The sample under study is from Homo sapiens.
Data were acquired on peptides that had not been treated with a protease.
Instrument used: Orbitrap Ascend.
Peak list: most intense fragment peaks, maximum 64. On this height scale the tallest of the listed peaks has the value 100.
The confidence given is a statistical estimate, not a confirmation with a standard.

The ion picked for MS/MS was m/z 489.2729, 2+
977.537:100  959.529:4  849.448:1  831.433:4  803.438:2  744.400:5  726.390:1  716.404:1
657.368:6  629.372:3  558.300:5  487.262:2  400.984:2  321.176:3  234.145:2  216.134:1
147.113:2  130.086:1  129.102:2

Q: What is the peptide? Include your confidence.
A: RTSAAAVSSK (99%)

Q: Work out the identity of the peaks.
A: 147.113 y1, 234.145 y2, 321.176 y3, 487.262 b5, 558.300 b6, 657.368 b7, 744.400 b8, 831.433 b9, 129.102 y1-H2O, 130.086 y1-NH3, 216.134 y2-H2O, 726.390 b8-H2O, 629.372 a7, 716.404 a8, 803.438 a9, 977.537 prec

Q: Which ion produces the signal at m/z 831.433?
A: mz=831.433; ion=b9; description=the first 9 residues (RTSAAAVSS), charge 1+

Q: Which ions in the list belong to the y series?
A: y1, y2 and y3.